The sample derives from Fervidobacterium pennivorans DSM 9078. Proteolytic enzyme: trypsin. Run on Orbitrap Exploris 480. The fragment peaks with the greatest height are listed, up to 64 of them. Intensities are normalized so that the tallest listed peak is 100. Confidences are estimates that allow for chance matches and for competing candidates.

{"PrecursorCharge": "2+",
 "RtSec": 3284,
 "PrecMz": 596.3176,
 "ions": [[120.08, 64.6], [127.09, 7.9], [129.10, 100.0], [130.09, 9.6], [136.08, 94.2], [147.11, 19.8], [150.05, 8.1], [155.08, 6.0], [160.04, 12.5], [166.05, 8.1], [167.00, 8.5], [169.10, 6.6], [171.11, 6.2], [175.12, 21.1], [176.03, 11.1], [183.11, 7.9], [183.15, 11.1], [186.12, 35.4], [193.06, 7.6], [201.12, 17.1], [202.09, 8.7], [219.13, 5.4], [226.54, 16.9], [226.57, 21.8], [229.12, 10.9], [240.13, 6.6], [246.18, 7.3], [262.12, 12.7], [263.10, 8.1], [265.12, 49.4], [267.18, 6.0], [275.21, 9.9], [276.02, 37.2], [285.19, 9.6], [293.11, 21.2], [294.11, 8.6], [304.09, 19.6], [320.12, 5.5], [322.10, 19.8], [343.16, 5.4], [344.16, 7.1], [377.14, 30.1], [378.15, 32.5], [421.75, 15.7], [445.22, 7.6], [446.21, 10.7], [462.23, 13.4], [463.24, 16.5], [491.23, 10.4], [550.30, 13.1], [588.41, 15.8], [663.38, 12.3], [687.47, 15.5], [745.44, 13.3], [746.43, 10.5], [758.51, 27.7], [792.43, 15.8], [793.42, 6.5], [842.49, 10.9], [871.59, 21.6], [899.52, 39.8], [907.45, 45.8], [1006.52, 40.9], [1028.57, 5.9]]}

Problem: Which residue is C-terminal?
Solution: That is lysine (K).

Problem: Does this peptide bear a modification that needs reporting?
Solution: Modifications to report: none.

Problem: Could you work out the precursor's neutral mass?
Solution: Computed: 1190.621 Da. Method: (m/z − 1.00728) × 2.

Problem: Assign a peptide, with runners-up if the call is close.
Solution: YEGPGTDLIVK - 99%

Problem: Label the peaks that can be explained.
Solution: 129.10 [y1-H2O], 130.09 [y1-NH3], 136.08 [immonium Y], 147.11 [y1], 246.18 [y2], 265.12 [a2], 293.11 [b2], 421.75 [y8++], 842.49 [y8], 899.52 [y9], 1028.57 [y10]